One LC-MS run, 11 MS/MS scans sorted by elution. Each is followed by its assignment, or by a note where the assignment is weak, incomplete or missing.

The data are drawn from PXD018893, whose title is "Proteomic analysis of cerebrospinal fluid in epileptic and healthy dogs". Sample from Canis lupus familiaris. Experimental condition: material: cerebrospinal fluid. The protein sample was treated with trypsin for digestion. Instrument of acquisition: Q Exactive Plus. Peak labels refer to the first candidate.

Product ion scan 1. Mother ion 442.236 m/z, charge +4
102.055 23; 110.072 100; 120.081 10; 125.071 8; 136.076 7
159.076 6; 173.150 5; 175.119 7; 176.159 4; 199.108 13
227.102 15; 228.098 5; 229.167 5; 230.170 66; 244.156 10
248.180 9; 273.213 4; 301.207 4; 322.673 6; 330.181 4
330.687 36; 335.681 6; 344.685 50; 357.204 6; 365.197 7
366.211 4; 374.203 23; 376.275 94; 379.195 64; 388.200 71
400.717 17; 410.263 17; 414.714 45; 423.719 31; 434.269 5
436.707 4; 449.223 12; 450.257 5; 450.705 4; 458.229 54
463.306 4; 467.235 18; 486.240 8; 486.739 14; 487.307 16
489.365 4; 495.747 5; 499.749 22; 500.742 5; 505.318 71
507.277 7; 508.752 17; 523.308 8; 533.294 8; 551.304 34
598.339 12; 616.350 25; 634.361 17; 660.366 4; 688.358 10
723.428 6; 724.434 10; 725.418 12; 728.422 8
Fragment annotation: 376.275 = y1 +K(tmt), 505.318 = y2 +E, 634.361 = y3 +E, 366.211 = y4^2 +P, 450.257 = b2 +(tmt)-YG, 551.304 = b3 +T, 688.358 = b4 +H, 344.685 = b4^2, 388.200 = b5^2 +S, 423.719 = b6^2 +A, 467.235 = b7^2 +S, 487.307 = y2-18, 244.156 = y2-18^2, 616.350 = y3-18, 357.204 = y4-18^2, 533.294 = b3-18, 335.681 = b4-18^2, 379.195 = b5-18^2, 414.714 = b6-18^2, 508.752 = b8-18^2, 523.308 = a3, 660.366 = a4, 159.076 = internal GT, 199.108 = internal TP, 227.102 = internal PE, 102.055 = imm(E), 110.072 = imm(H), 136.076 = imm(Y), 230.170 = cleaved tag
Ranking:
  (tmt)-YGTHSASTPEEK(tmt) picked at isotope +1 (confidence 99%)
Modifications: a TMT 6/10/11-plex tag on the N-terminus and a TMT 6/10/11-plex tag on K12 | Formula: C71[13C]8H123N17[15N]2O26 | Calculated monoisotopic mass: 1763.9096 Da | Backbone bonds with an ion: 10 of 11

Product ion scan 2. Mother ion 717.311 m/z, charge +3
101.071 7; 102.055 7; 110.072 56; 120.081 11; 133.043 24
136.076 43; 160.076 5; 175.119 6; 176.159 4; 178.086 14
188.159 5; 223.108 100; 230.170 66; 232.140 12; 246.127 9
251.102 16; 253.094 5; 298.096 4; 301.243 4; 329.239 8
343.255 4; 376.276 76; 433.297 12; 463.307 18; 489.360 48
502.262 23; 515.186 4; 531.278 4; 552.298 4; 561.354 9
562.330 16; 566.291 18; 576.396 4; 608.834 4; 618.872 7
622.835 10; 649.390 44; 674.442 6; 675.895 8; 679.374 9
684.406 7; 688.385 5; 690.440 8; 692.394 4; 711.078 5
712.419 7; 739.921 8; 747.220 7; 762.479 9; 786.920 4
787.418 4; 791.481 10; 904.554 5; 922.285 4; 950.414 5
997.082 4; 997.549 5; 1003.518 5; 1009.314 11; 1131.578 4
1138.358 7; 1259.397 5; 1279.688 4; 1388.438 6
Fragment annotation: 376.276 = y1 +K(tmt), 489.360 = y2 +L, 649.390 = y3 +C(cam), 762.479 = y4 +L, 950.414 = y13^2, 251.102 = b2 +SY, 223.108 = a2, 253.094 = internal HD, 298.096 = internal C(cam)H, 515.186 = internal HDFD, 102.055 = imm(E), 110.072 = imm(H), 120.081 = imm(F), 133.043 = imm(C(cam)), 136.076 = imm(Y), 230.170 = cleaved tag
Ranking:
  SYSSC(cam)C(cam)HDFDELC(cam)LK(tmt) (confidence 90%)
Modifications: carbamidomethylation on C5, carbamidomethylation on C6, carbamidomethylation on C13 and a TMT 6/10/11-plex tag on K15 | Formula: C87[13C]4H137N22[15N]O31S3 | Calculated monoisotopic mass: 2148.9118 Da | Backbone bonds with an ion: 5 of 14

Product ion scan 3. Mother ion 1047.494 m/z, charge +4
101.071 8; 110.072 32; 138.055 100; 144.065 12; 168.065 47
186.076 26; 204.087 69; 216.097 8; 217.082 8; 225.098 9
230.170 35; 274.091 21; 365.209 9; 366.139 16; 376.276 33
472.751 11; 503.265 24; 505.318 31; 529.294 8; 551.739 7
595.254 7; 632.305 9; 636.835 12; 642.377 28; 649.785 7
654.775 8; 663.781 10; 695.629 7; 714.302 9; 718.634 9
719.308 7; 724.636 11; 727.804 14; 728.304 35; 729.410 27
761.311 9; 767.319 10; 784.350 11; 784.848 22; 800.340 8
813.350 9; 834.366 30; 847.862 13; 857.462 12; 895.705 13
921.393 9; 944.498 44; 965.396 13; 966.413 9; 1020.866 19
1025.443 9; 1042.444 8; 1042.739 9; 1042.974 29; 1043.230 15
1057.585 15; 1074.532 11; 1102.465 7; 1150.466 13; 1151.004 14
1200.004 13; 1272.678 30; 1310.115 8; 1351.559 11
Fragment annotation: 376.276 = y1 +K(tmt), 505.318 = y2 +E, 642.377 = y3 +H, 729.410 = y4 +S, 365.209 = y4^2, 857.462 = y5 +Q, 944.498 = y6 +S, 472.751 = y6^2, 1057.585 = y7 +L, 529.294 = y7^2, 1272.678 = y9 +SQ, 636.835 = y9^2, 1074.532 = y27^3, 503.265 = b3 +(tmt)-ASD, 632.305 = b4 +E, 834.366 = b6 +SN(deam), 965.396 = b7 +M, 1102.465 = b8 +H, 551.739 = b8^2, 595.254 = b9^2 +S, 663.781 = b10^2 +H, 728.304 = b11^2 +E, 784.848 = b12^2 +I, 813.350 = b13^2 +G, 1042.444 = b17^2, 1150.466 = b19^2 +SE, 767.319 = b19^3, 1200.004 = b20^2 +V, 800.340 = b20^3, 1351.559 = b23^2 +SSE, 654.775 = b10-18^2, 719.308 = b11-18^2, 847.862 = b14-18^2, 1042.739 = p-18^4, 1042.974 = p-17^4, 216.097 = internal SQ, 217.082 = internal ES, 225.098 = internal HS, 101.071 = imm(Q), 110.072 = imm(H), 230.170 = cleaved tag, 1043.230 = p-17^4 iso1
Ranking:
  (tmt)-ASDESN(deam)MHSHEIGSQENSEVSSELVSQLSQSHEK(tmt) picked at isotope +1 (confidence 90%)
Modifications: a TMT 6/10/11-plex tag on the N-terminus, deamidation on N6 and a TMT 6/10/11-plex tag on K34 | Formula: C165[13C]8H275N47[15N]2O69S | Calculated monoisotopic mass: 4184.9446 Da | Backbone bonds with an ion: 22 of 33

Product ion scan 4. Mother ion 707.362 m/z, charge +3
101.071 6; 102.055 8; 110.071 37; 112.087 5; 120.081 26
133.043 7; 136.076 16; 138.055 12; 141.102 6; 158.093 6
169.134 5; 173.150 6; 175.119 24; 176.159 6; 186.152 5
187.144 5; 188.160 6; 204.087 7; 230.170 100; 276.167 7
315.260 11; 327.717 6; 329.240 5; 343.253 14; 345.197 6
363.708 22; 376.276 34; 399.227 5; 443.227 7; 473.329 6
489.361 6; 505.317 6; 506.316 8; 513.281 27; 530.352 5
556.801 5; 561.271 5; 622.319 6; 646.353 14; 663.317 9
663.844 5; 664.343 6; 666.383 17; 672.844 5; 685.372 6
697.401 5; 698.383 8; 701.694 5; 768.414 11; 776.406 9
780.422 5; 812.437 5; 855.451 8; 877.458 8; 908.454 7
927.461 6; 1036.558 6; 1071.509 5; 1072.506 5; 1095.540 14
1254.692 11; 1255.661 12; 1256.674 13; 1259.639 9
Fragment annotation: 175.119 = y1 +R, 276.167 = y2 +T, 663.317 = y5 +NIC(cam), 776.406 = y6 +L, 877.458 = y7 +T, 1095.540 = y9 +SM, 363.708 = b4^2, 399.227 = b5^2 +A, 513.281 = b7^2 +LN(deam), 556.801 = b8^2 +S, 622.319 = b9^2 +M, 672.844 = b10^2 +T, 158.093 = y1-17, 780.422 = b5-17, 663.844 = b10-18^2, 701.694 = p-17^3, 101.071 = imm(Q), 112.087 = imm(R-17), 133.043 = imm(C(cam)), 230.170 = cleaved tag, 664.343 = b10-18^2 iso1
Ranking:
  (tmt)-RPQDALN(deam)SMTLNIC(cam)TR (confidence 98%)
Modifications: a TMT 6/10/11-plex tag on the N-terminus, deamidation on N7 and carbamidomethylation on C14 | Formula: C84[13C]4H151N26[15N]O29S2 | Calculated monoisotopic mass: 2119.0717 Da | Backbone bonds with an ion: 9 of 15

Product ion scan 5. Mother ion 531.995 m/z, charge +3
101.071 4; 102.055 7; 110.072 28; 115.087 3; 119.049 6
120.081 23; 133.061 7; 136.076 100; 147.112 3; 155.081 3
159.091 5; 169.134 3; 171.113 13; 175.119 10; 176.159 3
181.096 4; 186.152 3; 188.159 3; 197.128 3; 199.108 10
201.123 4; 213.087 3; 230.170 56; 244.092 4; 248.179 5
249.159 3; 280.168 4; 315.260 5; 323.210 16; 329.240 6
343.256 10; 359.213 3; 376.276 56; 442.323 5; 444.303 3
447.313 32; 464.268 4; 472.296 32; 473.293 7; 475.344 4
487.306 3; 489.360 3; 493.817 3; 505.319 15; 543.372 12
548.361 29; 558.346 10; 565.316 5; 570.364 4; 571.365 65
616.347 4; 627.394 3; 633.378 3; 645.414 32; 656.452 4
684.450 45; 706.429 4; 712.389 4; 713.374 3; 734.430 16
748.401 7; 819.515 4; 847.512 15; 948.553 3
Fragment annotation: 376.276 = y1 +K(tmt), 447.313 = y2 +A, 548.361 = y3 +T, 645.414 = y4 +P, 323.210 = y4^2, 343.256 = b1 +(tmt)-I, 472.296 = b2 +E, 571.365 = b3 +V, 684.450 = b4 +L, 847.512 = b5 +Y, 948.553 = b6 +T, 315.260 = a1, 444.303 = a2, 543.372 = a3, 656.452 = a4, 819.515 = a5, 171.113 = internal TP-28, 181.096 = internal TP-18, 199.108 = internal TP, 102.055 = imm(E), 136.076 = imm(Y), 230.170 = cleaved tag
Ranking:
  (tmt)-IEVLYTPTAK(tmt) picked at isotope +1 (confidence 99%)
Modifications: a TMT 6/10/11-plex tag on the N-terminus and a TMT 6/10/11-plex tag on K10 | Formula: C69[13C]8H127N13[15N]2O20 | Calculated monoisotopic mass: 1591.9591 Da | Backbone bonds with an ion: 9 of 9

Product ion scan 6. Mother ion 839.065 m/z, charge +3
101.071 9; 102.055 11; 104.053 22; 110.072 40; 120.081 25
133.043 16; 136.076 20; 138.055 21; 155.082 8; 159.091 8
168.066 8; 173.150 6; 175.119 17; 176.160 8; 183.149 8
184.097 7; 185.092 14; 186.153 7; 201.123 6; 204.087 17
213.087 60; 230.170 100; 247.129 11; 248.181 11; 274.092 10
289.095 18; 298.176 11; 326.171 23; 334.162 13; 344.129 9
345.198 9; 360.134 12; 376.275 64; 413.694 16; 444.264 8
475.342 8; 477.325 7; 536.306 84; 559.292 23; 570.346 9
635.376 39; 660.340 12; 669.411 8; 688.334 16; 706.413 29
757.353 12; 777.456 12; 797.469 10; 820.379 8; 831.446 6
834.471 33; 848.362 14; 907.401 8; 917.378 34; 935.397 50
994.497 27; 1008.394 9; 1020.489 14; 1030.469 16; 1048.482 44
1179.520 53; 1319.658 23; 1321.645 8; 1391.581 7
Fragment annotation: 376.275 = y1 +K(tmt), 536.306 = y2 +C(cam), 635.376 = y3 +V, 706.413 = y4 +A, 777.456 = y5 +A, 834.471 = y6 +G, 994.497 = y7 +C(cam), 1319.658 = y10 +PDI, 660.340 = y10^2, 345.198 = b1 +(tmt)-D, 444.264 = b2 +V, 559.292 = b3 +D, 688.334 = b4 +E, 848.362 = b5 +C(cam), 935.397 = b6 +S, 1048.482 = b7 +I, 917.378 = b6-18, 1030.469 = b7-18, 907.401 = a6, 1020.489 = a7, 185.092 = internal PD-28, 201.123 = internal SI, 213.087 = internal PD, 289.095 = internal C(cam)GA, 326.171 = internal PDI, 360.134 = internal C(cam)GAA, 102.055 = imm(E), 104.053 = imm(M), 133.043 = imm(C(cam)), 230.170 = cleaved tag
Ranking:
  (tmt)-DVDEC(cam)SIM(ox)PDIC(cam)GAAVC(cam)K(tmt) picked at isotope +1 (confidence 75%)
  (tmt)-DVDEC(cam)SIMP(ox)DIC(cam)GAAVC(cam)K(tmt) picked at isotope +1 (confidence 25%)

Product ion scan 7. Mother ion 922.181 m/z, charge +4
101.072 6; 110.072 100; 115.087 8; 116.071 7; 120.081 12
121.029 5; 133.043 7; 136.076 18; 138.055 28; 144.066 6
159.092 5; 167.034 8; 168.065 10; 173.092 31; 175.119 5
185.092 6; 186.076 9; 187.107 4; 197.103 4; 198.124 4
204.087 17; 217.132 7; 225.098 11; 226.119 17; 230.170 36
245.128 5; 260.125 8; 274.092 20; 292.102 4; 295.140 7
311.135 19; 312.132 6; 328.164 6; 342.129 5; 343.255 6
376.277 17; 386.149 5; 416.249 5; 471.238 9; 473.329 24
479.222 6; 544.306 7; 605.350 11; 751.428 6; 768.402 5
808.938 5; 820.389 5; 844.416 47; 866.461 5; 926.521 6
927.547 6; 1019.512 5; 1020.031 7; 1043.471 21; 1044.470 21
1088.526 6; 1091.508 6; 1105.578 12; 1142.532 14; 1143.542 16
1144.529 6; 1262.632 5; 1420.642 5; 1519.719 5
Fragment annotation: 173.092 = y2 +PG, 260.125 = y3 +S, 416.249 = b1 +(tmt)-W, 544.306 = b2 +Q, 844.416 = b5 +QGD, 1088.526 = b7 +PF, 1420.642 = b10 +TC(cam)A, 1519.719 = b11 +V, 312.132 = internal SHS, 101.072 = imm(Q), 110.072 = imm(H), 120.081 = imm(F), 133.043 = imm(C(cam)), 136.076 = imm(Y), 159.092 = imm(W), 230.170 = cleaved tag
Ranking:
  (tmt)-WQQGDPFTC(cam)AVMHETLQNHYTDLSLSHSPG (confidence 90%)
Modifications: a TMT 6/10/11-plex tag on the N-terminus and carbamidomethylation on C9 | Formula: C158[13C]4H238N43[15N]O51S2 | Calculated monoisotopic mass: 3684.6929 Da | Backbone bonds with an ion: 8 of 29

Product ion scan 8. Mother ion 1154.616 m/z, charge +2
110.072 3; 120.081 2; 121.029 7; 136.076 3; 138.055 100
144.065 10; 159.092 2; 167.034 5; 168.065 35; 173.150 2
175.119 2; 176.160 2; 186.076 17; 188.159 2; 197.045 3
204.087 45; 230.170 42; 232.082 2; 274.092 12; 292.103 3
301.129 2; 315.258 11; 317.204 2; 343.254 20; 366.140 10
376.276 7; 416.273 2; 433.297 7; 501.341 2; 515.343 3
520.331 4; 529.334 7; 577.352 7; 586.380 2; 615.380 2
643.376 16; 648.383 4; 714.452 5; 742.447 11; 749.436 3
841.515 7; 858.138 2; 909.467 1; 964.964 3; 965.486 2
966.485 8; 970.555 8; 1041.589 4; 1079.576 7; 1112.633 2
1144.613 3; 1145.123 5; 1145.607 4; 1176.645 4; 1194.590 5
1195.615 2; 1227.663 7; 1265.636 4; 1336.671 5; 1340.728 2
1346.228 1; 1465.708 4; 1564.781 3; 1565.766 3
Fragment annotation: 376.276 = y1 +K(tmt), 433.297 = y2 +G, 520.331 = y3 +S, 577.352 = y4 +G, 648.383 = y5 +A, 749.436 = y6 +T, 909.467 = y7 +C(cam), 966.485 = y8 +G, 1079.576 = y9 +I, 1194.590 = y10 +D, 1265.636 = y11 +A, 1336.671 = y12 +A, 1465.708 = y13 +E, 1564.781 = y14 +V, 343.254 = b1 +(tmt)-I, 529.334 = b2 +W, 643.376 = b3 +N, 742.447 = b4 +V, 841.515 = b5 +V, 970.555 = b6 +E, 1041.589 = b7 +A, 1112.633 = b8 +A, 1227.663 = b9 +D, 1340.728 = b10 +I, 416.273 = y2-17, 315.258 = a1, 501.341 = a2, 615.380 = a3, 714.452 = a4, 1144.613 = p-18^2, 159.092 = imm(W), 230.170 = cleaved tag, 1145.123 = p-18^2 iso1
Ranking:
  (tmt)-IWNVVEAADIGC(cam)TAGSGK(tmt) picked at isotope +2 (confidence 99%)
Modifications: a TMT 6/10/11-plex tag on the N-terminus, carbamidomethylation on C12 and a TMT 6/10/11-plex tag on K18 | Formula: C95[13C]8H166N24[15N]2O31S | Calculated monoisotopic mass: 2305.2142 Da | Backbone bonds with an ion: 17 of 17

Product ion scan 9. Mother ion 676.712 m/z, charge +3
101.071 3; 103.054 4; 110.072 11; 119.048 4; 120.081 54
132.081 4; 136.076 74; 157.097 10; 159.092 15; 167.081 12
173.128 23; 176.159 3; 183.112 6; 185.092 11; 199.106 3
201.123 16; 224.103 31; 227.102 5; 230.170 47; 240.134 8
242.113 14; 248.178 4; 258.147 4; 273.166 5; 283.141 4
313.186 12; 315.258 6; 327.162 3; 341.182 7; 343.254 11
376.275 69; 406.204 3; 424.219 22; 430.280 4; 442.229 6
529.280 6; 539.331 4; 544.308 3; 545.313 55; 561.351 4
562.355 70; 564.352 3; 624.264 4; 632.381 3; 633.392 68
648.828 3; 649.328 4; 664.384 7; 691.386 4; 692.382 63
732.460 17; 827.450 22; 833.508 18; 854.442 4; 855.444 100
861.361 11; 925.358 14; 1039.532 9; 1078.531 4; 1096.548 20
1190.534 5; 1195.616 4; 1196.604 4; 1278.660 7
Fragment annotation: 376.275 = y1 +K(tmt), 562.355 = y2 +W, 633.392 = y3 +A, 732.460 = y4 +V, 833.508 = y5 +T, 343.254 = b1 +(tmt)-I, 545.313 = b3 +SD, 692.382 = b4 +F, 855.444 = b5 +Y, 1039.532 = b7 +PS, 1096.548 = b8 +G, 1195.616 = b9 +V, 273.166 = y2-17^2, 1078.531 = b8-18, 1278.660 = b10-18, 315.258 = a1, 664.384 = a4, 827.450 = a5, 157.097 = internal GV, 167.081 = internal PS-18, 173.128 = internal VT-28, 183.112 = internal VT-18, 185.092 = internal PS, 201.123 = internal VT, 224.103 = internal PSG-18, 242.113 = internal PSG, 341.182 = internal PSGV, 442.229 = internal PSGVT, 120.081 = imm(F), 136.076 = imm(Y), 159.092 = imm(W), 230.170 = cleaved tag
Ranking:
  (tmt)-ISDFYPSGVTVAWK(tmt) (confidence 99%)
Modifications: a TMT 6/10/11-plex tag on the N-terminus and a TMT 6/10/11-plex tag on K14 | Formula: C91[13C]8H148N18[15N]2O25 | Calculated monoisotopic mass: 2027.1134 Da | Backbone bonds with an ion: 11 of 13

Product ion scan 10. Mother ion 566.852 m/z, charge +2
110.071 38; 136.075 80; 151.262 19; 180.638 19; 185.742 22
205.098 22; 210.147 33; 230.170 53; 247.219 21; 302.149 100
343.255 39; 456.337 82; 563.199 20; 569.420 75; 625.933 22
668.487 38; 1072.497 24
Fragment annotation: 205.098 = y1 +W, 302.149 = y2 +P, 343.255 = b1 +(tmt)-L, 456.337 = b2 +L, 569.420 = b3 +I, 668.487 = b4 +V, 136.075 = imm(Y), 230.170 = cleaved tag
Ranking:
  (tmt)-LLIVYPW (confidence 99%)
Modifications: a TMT 6/10/11-plex tag on the N-terminus | Formula: C56[13C]4H90N9[15N]O11 | Calculated monoisotopic mass: 1131.6895 Da | Backbone bonds with an ion: 6 of 6

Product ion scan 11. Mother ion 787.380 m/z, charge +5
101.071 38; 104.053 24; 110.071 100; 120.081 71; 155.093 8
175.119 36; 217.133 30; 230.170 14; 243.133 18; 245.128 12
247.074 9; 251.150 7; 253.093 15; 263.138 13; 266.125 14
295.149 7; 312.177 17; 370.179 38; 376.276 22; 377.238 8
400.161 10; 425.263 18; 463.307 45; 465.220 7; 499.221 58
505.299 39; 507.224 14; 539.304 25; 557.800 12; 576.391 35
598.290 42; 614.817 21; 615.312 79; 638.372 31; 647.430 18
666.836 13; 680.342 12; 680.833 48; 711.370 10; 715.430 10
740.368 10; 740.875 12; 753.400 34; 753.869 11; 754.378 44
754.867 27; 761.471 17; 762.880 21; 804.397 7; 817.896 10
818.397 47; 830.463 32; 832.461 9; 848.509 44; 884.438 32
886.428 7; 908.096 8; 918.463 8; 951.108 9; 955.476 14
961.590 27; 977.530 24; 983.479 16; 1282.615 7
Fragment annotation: 175.119 = y1 +R, 312.177 = y2 +H, 425.263 = y3 +L, 539.304 = y4 +N, 638.372 = y5 +V, 753.400 = y6 +D, 884.438 = y7 +M, 955.476 = y8 +A, 1282.615 = y11 +AQQ, 377.238 = b1 +(tmt)-F, 505.299 = b2 +Q, 715.430 = b4 +PL, 830.463 = b5 +N(deam), 977.530 = b6 +F, 557.800 = b7^2 +H, 615.312 = b8^2 +D, 680.833 = b9^2 +M, 754.378 = b10^2 +F, 818.397 = b11^2 +Q, 908.096 = b20^3, 295.149 = y2-17, 217.133 = internal PF-28, 245.128 = internal PF, 247.074 = internal DM, 251.150 = internal IH, 253.093 = internal HD, 266.125 = internal HQ, 400.161 = internal N(deam)FH, 465.220 = internal HQAQ, 507.224 = internal PFFD, 101.071 = imm(Q), 104.053 = imm(M), 110.071 = imm(H), 120.081 = imm(F), 230.170 = cleaved tag
Ranking:
  (tmt)-FQPLN(deam)FHDMFQPFFDMIHQAQQAMDVNLHR (confidence 99%)
Modifications: a TMT 6/10/11-plex tag on the N-terminus and deamidation on N5 | Formula: C176[13C]4H259N46[15N]O47S3 | Calculated monoisotopic mass: 3931.8588 Da | Backbone bonds with an ion: 20 of 29